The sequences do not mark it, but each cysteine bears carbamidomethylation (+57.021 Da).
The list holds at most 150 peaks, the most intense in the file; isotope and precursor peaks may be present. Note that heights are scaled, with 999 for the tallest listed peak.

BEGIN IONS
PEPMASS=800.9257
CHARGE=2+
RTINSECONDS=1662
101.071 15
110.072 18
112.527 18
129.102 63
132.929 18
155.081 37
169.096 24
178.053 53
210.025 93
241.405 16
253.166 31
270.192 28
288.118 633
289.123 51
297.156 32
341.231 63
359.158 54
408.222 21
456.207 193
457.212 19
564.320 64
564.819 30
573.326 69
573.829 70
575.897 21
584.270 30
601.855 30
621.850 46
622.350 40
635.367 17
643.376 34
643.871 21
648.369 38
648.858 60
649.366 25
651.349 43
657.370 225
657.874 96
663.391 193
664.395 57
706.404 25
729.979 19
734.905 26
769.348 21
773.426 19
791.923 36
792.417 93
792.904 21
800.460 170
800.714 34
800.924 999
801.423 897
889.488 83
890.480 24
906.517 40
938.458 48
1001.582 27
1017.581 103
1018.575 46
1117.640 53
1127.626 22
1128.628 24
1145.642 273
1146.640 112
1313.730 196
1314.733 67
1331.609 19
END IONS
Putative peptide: LRAPPGAPEKQPAPGD, almost certain, 99%
Modifications: none | Mass error: -0.0 ppm | Explained intensity: 85% | Backbone bonds with an ion: 8 of 15 | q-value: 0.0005 | Neutral mass: 1599.837 Da | Specificity: one end was not made by the enzyme | Stretches of unproven order: L1-R2, P4-A7, P8-E9, P14-D16
Peak identities: 101.07 is imm. Q, 155.08 is PG internal, 169.10 is AP internal, 253.17 is b_2-NH3+, 270.19 is b_2+, 288.12 is y_3+, 289.12 is y_3+ M+1, 297.16 is QPA internal, 341.23 is b_3+, 359.16 is y_4+, 456.21 is y_5+, 457.21 is y_5+ M+1, 564.32 is b_11-H2O++, 564.82 is b_11-H2O++ M+1, 573.33 is b_11++, 573.83 is b_11++ M+1, 584.27 is y_6+, 621.85 is b_12++, 622.35 is b_12++ M+1, 648.37 is b_13-H2O++, 648.86 is b_13-NH3++, 651.35 is PEKQPA internal, 657.37 is b_13++, 657.87 is b_13++ M+1, 663.39 is b_7+, 664.40 is b_7+ M+1, 791.92 is parent-H2O++, 792.42 is parent-NH3++, 800.92 is parent++, 801.42 is parent++ M+1, 889.49 is b_9+, 938.46 is y_9+, 1017.58 is b_10+, 1117.64 is a_11+, 1127.63 is b_11-H2O+, 1128.63 is b_11-H2O+ M+1, 1145.64 is b_11+, 1146.64 is b_11+ M+1, 1313.73 is b_13+, 1314.73 is b_13+ M+1

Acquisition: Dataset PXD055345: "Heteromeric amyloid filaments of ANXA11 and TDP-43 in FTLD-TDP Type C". The sample comes from Homo sapiens. Experimental condition: material: prefrontal cortex, sarkosyl-insoluble filament extract; clinical group: FTLD-TDP type C; extract: sarkosyl-insoluble, chymotrypsin digest; fraction: 2. The enzyme used for digestion was chymotrypsin. Acquisition: HCD on Q Exactive Plus.